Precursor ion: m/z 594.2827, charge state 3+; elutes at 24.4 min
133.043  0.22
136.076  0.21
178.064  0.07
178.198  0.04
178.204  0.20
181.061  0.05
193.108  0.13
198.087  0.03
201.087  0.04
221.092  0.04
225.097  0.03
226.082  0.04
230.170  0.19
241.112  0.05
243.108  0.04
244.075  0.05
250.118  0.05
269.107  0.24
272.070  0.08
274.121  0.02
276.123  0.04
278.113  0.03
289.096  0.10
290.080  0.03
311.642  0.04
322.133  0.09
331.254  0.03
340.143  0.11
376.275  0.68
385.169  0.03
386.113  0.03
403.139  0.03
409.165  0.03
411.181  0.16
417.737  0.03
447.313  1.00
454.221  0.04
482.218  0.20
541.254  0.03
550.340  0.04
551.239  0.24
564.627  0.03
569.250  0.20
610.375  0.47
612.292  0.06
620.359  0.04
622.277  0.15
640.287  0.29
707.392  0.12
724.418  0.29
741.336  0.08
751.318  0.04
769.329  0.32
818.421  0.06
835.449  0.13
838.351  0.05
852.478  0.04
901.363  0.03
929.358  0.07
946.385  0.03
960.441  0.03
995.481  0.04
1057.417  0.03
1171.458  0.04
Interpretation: HMAAASAEC[Carbamidomethyl]QNYAK[TMT6plex]
Match probability: 99%
Modified residues: carbamidomethylation on C9 and a TMT 6/10/11-plex tag on K14 | Intensity explained: 86% | Cleavages seen: 12 of 13 | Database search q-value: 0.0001 | Neutral mass: 1779.826 Da | Order taken from the database: H1-M2
Annotated peaks:
- 447.313: y2
- 376.275: y1
- 610.375: y3
- 769.329: b8
- 640.287: b7
- 724.418: y4
- 551.239: b6-H2O
- 269.107: b2
- 133.043: C(cam) immonium
- 136.076: Y immonium
- 482.218: b5
- 569.250: b6
- 230.170: tag ion
- 411.181: b4
- 622.277: b7-H2O
- 835.449: y5-NH3
- 707.392: y4-NH3
- 340.143: b3
- 289.096: int. C[Carbamidomethyl]Q
- 322.133: b3-H2O
- 272.070: int. EC[Carbamidomethyl]-H2O
- 741.336: a8
- 929.358: b9
- 612.292: a7
- 241.112: a2
- 250.118: int. NY-CO
- 201.087: int. AE
- 454.221: a5
- 995.481: y6-NH3
- 276.123: b6-H2O++
- 243.108: int. QN
- 311.642: b7-H2O++
- 852.478: y5
- 751.318: b8-H2O
- 1171.458: b11
- 1057.417: b10
- 385.169: b8++
- 403.139: int. C[Carbamidomethyl]QN
- 278.113: int. NY
- 901.363: a9
- 541.254: a6
- 290.080: int. EC[Carbamidomethyl]
- 274.121: int. MAA

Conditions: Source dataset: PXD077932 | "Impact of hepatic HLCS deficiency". This sample is of Mus musculus origin. Sample details: run type: fraction series; material: liver; genotype: Hlcs floxed; time: 24 h fasted; tmt mix: eGFP-injected control and iCre-injected Hlcs liver knockout; fraction: 8. enzyme=trypsin. Acquisition: HCD on Orbitrap Fusion Lumos.